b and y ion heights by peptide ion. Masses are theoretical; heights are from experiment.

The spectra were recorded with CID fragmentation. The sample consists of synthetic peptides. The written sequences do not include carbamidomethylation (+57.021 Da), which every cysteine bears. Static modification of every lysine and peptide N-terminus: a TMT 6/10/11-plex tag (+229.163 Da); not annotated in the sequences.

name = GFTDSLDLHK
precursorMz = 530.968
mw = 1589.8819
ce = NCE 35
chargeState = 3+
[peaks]
	mz[257.171] = 72 = y2++
	mz[313.713] = 71 = y3++
	mz[371.226] = 12 = y4++
	mz[376.276] = 100 = y1
	mz[427.768] = 3 = y5++
	mz[434.260] = 4 = b2
	mz[471.285] = 51 = y6++
	mz[513.335] = 77 = y2
	mz[535.308] = 3 = b3
	mz[579.322] = 1 = y8++
	mz[608.314] = 30 = b9++
	mz[626.419] = 11 = y3
	mz[650.335] = 61 = b4
	mz[652.856] = 4 = y9++
	mz[737.367] = 22 = b5
	mz[741.446] = 10 = y4
	mz[850.451] = 9 = b6
	mz[941.562] = 1 = y6
	mz[965.478] = 75 = b7
	mz[1078.562] = 29 = b8

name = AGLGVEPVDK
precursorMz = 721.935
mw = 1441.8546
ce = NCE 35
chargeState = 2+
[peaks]
	mz[301.207] = 10 = b1
	mz[358.229] = 17 = b2
	mz[376.276] = 81 = y1
	mz[471.313] = 24 = b3
	mz[491.303] = 14 = y2
	mz[528.334] = 34 = b4
	mz[590.371] = 2 = y3
	mz[627.403] = 37 = b5
	mz[687.424] = 100 = y4
	mz[756.445] = 85 = b6
	mz[816.466] = 27 = y5
	mz[853.498] = 4 = b7
	mz[915.535] = 10 = y6
	mz[952.567] = 10 = b8
	mz[972.556] = 41 = y7
	mz[1067.593] = 87 = b9
	mz[1085.640] = 13 = y8
	mz[1142.662] = 17 = y9

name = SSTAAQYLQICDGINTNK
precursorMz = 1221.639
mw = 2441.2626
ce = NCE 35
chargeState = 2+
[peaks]
	mz[376.276] = 7 = y1
	mz[404.234] = 4 = b2
	mz[490.319] = 5 = y2
	mz[505.282] = 7 = b3
	mz[576.319] = 16 = b4
	mz[591.366] = 11 = y3
	mz[647.356] = 18 = b5
	mz[705.409] = 15 = y4
	mz[775.415] = 40 = b6
	mz[818.493] = 5 = y5
	mz[834.435] = 1 = y12++
	mz[875.515] = 100 = y6
	mz[898.464] = 1 = y13++
	mz[933.983] = 1 = y14++
	mz[938.478] = 33 = b7
	mz[969.501] = 1 = y15++
	mz[990.542] = 13 = y7
	mz[1051.562] = 42 = b8
	mz[1150.572] = 33 = y8
	mz[1179.621] = 50 = b9
	mz[1263.656] = 30 = y9
	mz[1292.705] = 34 = b10
	mz[1391.715] = 26 = y10
	mz[1452.735] = 7 = b11
	mz[1504.799] = 25 = y11
	mz[1567.762] = 90 = b12
	mz[1624.784] = 4 = b13
	mz[1667.862] = 22 = y12
	mz[1737.868] = 12 = b14
	mz[1795.921] = 6 = y13
	mz[1851.911] = 4 = b15
	mz[1866.958] = 10 = y14
	mz[1937.995] = 6 = y15
	mz[1952.958] = 1 = b16

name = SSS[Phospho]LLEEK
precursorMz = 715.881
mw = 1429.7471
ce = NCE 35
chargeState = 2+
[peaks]
	mz[317.202] = 14 = b1
	mz[376.276] = 74 = y1
	mz[404.234] = 13 = b2
	mz[430.768] = 6 = y5++
	mz[505.318] = 69 = y2
	mz[514.267] = 3 = y6++
	mz[557.783] = 2 = y7++
	mz[571.233] = 6 = b3
	mz[634.361] = 61 = y3
	mz[684.317] = 100 = b4
	mz[747.445] = 47 = y4
	mz[797.401] = 31 = b5
	mz[860.529] = 94 = y5
	mz[926.443] = 30 = b6
	mz[1027.527] = 8 = y6
	mz[1055.486] = 32 = b7
	mz[1114.559] = 5 = y7

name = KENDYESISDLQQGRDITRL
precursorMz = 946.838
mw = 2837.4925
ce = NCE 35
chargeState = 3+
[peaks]
	mz[358.739] = 2 = b2++
	mz[389.251] = 14 = y3
	mz[473.274] = 25 = b4++
	mz[502.335] = 30 = y4
	mz[543.804] = 27 = y9++
	mz[554.806] = 5 = b5++
	mz[587.428] = 16 = b1
	mz[600.346] = 100 = y10++
	mz[617.362] = 9 = y5
	mz[619.327] = 9 = b6++
	mz[657.860] = 7 = y11++
	mz[662.843] = 11 = b7++
	mz[701.376] = 5 = y12++
	mz[716.471] = 16 = b2
	mz[719.385] = 5 = b8++
	mz[762.901] = 5 = b9++
	mz[773.463] = 5 = y6
	mz[801.434] = 32 = y14++
	mz[820.414] = 20 = b10++
	mz[830.514] = 11 = b3
	mz[865.955] = 7 = y15++
	mz[876.956] = 7 = b11++
	mz[947.487] = 5 = y16++
	mz[1005.000] = 9 = y17++
	mz[1062.022] = 7 = y18++
	mz[1108.604] = 5 = b5
	mz[1111.576] = 11 = b15++
	mz[1126.543] = 7 = y19++
	mz[1169.090] = 86 = b16++
	mz[1199.686] = 7 = y10
	mz[1225.632] = 5 = b17++
	mz[1237.646] = 16 = b6
	mz[1276.156] = 7 = b18++
	mz[1324.678] = 7 = b7
	mz[1437.763] = 2 = b8
	mz[1639.822] = 34 = b10

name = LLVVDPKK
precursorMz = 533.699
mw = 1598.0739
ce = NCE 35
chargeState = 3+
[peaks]
	mz[343.254] = 2 = b1
	mz[376.276] = 3 = y1
	mz[415.797] = 100 = y3++
	mz[456.338] = 2 = b2
	mz[473.310] = 1 = y4++
	mz[555.407] = 2 = b3
	mz[572.379] = 2 = y6++
	mz[628.921] = 3 = y7++
	mz[654.475] = 1 = b4
	mz[769.502] = 50 = b5

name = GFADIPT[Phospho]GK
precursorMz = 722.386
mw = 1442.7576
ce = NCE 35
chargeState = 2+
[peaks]
	mz[287.192] = 1 = b1
	mz[376.276] = 11 = y1
	mz[433.297] = 49 = y2
	mz[434.260] = 14 = b2
	mz[505.297] = 6 = b3
	mz[579.294] = 1 = y8++
	mz[614.311] = 10 = y3
	mz[620.324] = 100 = b4
	mz[711.364] = 15 = y4
	mz[733.408] = 47 = b5
	mz[824.448] = 21 = y5
	mz[830.461] = 2 = b6
	mz[939.475] = 3 = y6
	mz[1010.512] = 2 = y7
	mz[1011.475] = 3 = b7
	mz[1068.496] = 4 = b8

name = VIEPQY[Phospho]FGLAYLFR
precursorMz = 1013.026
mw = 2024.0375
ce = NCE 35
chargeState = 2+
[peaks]
	mz[322.187] = 3 = y2
	mz[329.239] = 22 = b1
	mz[435.271] = 7 = y3
	mz[442.323] = 38 = b2
	mz[493.777] = 2 = y8++
	mz[571.365] = 80 = b3
	mz[598.335] = 35 = y4
	mz[615.291] = 4 = y9++
	mz[668.418] = 7 = b4
	mz[669.372] = 32 = y5
	mz[727.847] = 16 = y11++
	mz[782.456] = 11 = y6
	mz[792.368] = 7 = y12++
	mz[796.477] = 14 = b5
	mz[839.477] = 32 = y7
	mz[986.546] = 43 = y8
	mz[1039.506] = 6 = b6
	mz[1186.575] = 16 = b7
	mz[1229.575] = 9 = y9
	mz[1243.596] = 9 = b8
	mz[1356.680] = 23 = b9
	mz[1357.634] = 15 = y10
	mz[1427.717] = 18 = b10
	mz[1454.687] = 100 = y11
	mz[1583.729] = 8 = y12
	mz[1590.781] = 4 = b11
	mz[1696.813] = 21 = y13
	mz[1703.865] = 7 = b12
	mz[1850.933] = 10 = b13

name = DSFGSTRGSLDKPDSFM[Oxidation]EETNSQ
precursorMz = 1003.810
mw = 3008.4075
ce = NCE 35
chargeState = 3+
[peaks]
	mz[345.197] = 7 = b1
	mz[490.754] = 5 = b7++
	mz[562.780] = 2 = b9++
	mz[619.322] = 2 = b10++
	mz[676.836] = 100 = b11++
	mz[723.351] = 2 = b5
	mz[824.399] = 2 = b6
	mz[854.320] = 9 = y7
	mz[855.465] = 26 = b12++
	mz[943.438] = 2 = y14++
	mz[961.505] = 93 = b14++
	mz[986.954] = 5 = y15++
	mz[1078.555] = 5 = b16++
	mz[1088.420] = 7 = y9
	mz[1216.594] = 5 = b18++
	mz[1237.637] = 2 = b10
	mz[1281.115] = 2 = b19++
	mz[1300.500] = 5 = y11
	mz[1333.116] = 14 = y22++
	mz[1352.664] = 12 = b11
	mz[1657.758] = 16 = y12

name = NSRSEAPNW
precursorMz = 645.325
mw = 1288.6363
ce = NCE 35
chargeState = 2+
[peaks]
	mz[205.097] = 1 = y1
	mz[319.140] = 4 = y2
	mz[337.693] = 1 = b4++
	mz[344.213] = 5 = b1
	mz[402.214] = 23 = b5++
	mz[416.193] = 19 = y3
	mz[431.245] = 2 = b2
	mz[437.733] = 12 = b6++
	mz[486.259] = 10 = b7++
	mz[487.230] = 11 = y4
	mz[543.281] = 100 = b8++
	mz[587.346] = 6 = b3
	mz[616.273] = 9 = y5
	mz[674.378] = 3 = b4
	mz[803.421] = 18 = b5
	mz[859.406] = 4 = y7
	mz[874.458] = 19 = b6
	mz[946.438] = 5 = y8
	mz[971.511] = 1 = b7
	mz[1085.554] = 4 = b8

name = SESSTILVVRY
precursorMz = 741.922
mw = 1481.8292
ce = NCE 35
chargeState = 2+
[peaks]
	mz[317.202] = 10 = b1
	mz[338.182] = 9 = y2
	mz[437.251] = 7 = y3
	mz[446.245] = 24 = b2
	mz[519.303] = 2 = y9++
	mz[533.277] = 9 = b3
	mz[536.319] = 10 = y4
	mz[620.309] = 7 = b4
	mz[649.403] = 12 = y5
	mz[651.385] = 100 = b10++
	mz[721.357] = 27 = b5
	mz[762.487] = 8 = y6
	mz[834.441] = 59 = b6
	mz[863.535] = 10 = y7
	mz[947.525] = 69 = b7
	mz[950.567] = 15 = y8
	mz[1037.599] = 44 = y9
	mz[1046.593] = 42 = b8
	mz[1145.661] = 16 = b9
	mz[1166.642] = 19 = y10

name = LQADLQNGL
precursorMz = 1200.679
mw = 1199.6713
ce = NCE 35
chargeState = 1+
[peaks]
	mz[343.254] = 3 = b1
	mz[471.313] = 16 = b2
	mz[542.350] = 12 = b3
	mz[657.377] = 100 = b4
	mz[770.461] = 35 = b5
	mz[858.432] = 2 = y8
	mz[898.520] = 56 = b6
	mz[1012.562] = 50 = b7
	mz[1069.584] = 25 = b8

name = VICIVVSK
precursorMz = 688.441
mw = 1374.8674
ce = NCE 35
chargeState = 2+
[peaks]
	mz[329.239] = 9 = b1
	mz[376.276] = 10 = y1
	mz[442.323] = 7 = b2
	mz[463.308] = 100 = y2
	mz[524.325] = 21 = y7++
	mz[562.376] = 9 = y3
	mz[602.353] = 7 = b3
	mz[661.445] = 10 = y4
	mz[715.437] = 7 = b4
	mz[774.529] = 5 = y5
	mz[814.506] = 9 = b5
	mz[913.574] = 10 = b6
	mz[934.559] = 12 = y6
	mz[1000.606] = 37 = b7
	mz[1047.643] = 13 = y7

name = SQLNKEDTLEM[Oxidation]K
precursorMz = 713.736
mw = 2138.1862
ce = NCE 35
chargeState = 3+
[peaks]
	mz[515.326] = 6 = b5++
	mz[579.848] = 12 = b6++
	mz[637.361] = 100 = b7++
	mz[744.427] = 12 = b9++
	mz[808.948] = 24 = b10++
	mz[866.485] = 24 = y5